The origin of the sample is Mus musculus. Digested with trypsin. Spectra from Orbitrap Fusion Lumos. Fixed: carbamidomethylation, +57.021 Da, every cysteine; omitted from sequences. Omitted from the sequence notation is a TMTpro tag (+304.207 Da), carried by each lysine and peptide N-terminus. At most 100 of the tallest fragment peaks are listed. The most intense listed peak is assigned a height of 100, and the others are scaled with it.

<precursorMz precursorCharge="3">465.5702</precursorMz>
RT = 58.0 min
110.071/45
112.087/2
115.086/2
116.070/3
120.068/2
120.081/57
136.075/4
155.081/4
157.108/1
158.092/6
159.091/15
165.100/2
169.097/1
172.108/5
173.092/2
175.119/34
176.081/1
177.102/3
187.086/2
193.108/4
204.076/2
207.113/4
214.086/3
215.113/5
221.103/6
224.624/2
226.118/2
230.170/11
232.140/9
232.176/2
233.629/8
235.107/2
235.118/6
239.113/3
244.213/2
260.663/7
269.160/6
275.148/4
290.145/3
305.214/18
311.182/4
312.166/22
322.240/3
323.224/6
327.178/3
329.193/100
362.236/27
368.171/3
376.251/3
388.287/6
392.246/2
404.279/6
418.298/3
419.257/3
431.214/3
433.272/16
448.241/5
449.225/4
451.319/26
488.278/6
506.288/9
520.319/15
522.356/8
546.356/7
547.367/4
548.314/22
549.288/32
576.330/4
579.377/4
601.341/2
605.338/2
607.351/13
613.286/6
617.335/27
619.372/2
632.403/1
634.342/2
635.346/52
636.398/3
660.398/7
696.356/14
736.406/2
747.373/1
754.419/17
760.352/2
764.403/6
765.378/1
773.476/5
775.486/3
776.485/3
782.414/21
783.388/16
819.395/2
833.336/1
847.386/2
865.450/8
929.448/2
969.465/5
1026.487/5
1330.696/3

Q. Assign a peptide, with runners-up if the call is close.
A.
  GWSFM[+15.9949]HPGR 99%

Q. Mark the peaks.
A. y1 (175.119), y2 (232.140), y3 (329.193), y3²⁺ (165.100), y4²⁺ (233.629), y5 (613.286), y6 (760.352), y7 (847.386), b1 (362.236), b2 (548.314), b3 (635.346), b4 (782.414), b5 (929.448), y1-H2O (157.108), y1-NH3 (158.092), y2-NH3 (215.113), y3-H2O (311.182), y3-NH3 (312.166), y4-H2O (448.241), y4-NH3 (449.225), y5-CH4SO (549.288), y6-CH4SO (696.356), y7-CH4SO (783.388), y8-CH4SO (969.465), b3-H2O (617.335), b4-H2O (764.403), b5-CH4SO (865.450), a2 (520.319), a3 (607.351), a4 (754.419), int(PG) (155.081), int(SF-CO) (207.113), int(SF) (235.107), int(HP) (235.118), imm H (110.071), imm R-NH3 (112.087), imm F (120.081), imm W (159.091), cleaved tag (305.214)

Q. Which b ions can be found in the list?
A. b1, b2, b3, b4 and b5.

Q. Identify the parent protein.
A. Procollagen-lysine,2-oxoglutarate 5-dioxygenase 2 (Plod2, Q9R0B9), residues 705 to 713.

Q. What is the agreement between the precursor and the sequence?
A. The calculated m/z comes out at 465.5701, for an error of +0.1 ppm.

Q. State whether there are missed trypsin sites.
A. Count: 0.